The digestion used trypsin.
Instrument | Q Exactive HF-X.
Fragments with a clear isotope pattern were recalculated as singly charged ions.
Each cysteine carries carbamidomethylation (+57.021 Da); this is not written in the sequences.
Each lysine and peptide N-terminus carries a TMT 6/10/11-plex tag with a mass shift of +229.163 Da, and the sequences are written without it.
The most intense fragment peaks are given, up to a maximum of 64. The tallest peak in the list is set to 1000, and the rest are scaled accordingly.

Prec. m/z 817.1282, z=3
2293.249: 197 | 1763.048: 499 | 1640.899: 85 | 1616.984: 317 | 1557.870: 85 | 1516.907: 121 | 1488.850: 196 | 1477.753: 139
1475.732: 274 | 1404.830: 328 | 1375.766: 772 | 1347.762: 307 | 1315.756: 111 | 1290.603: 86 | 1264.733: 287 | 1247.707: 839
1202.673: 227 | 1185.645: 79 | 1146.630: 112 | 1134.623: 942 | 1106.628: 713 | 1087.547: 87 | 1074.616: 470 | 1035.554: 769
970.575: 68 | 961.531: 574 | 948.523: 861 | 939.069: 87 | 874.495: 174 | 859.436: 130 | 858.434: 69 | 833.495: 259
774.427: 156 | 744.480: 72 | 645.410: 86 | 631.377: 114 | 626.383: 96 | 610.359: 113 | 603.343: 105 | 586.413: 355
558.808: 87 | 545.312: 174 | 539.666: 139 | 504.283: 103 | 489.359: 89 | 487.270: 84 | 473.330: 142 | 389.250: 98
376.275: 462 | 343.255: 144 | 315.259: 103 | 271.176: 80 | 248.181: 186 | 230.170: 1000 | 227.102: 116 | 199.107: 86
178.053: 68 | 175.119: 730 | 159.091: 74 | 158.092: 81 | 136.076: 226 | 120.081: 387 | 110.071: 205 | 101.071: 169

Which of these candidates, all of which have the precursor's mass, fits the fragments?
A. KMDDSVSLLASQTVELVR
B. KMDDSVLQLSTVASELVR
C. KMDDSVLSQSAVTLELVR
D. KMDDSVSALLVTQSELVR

Answer: B
Series b and y, matched ions: 6 for A, 14 for B, 8 for C and 7 for D.

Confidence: 99%
Peak annotations: imm. Q (101.071), y(1)-NH3 (158.092), y(1) (175.119), whole tag (230.170), b(6)-H2O 2+ (558.808), y(5) (603.343), b(3) (833.495), y(8) (874.495), b(4) (948.523), y(9) (961.531), b(5) (1035.554), y(10) (1074.616), a(6) (1106.628), b(6) (1134.623), y(11)-NH3 (1185.645), y(11) (1202.673), b(7) (1247.707), y(12) (1315.756), a(8) (1347.762), b(8) (1375.766), b(9) (1488.850), b(10)-H2O (1557.870)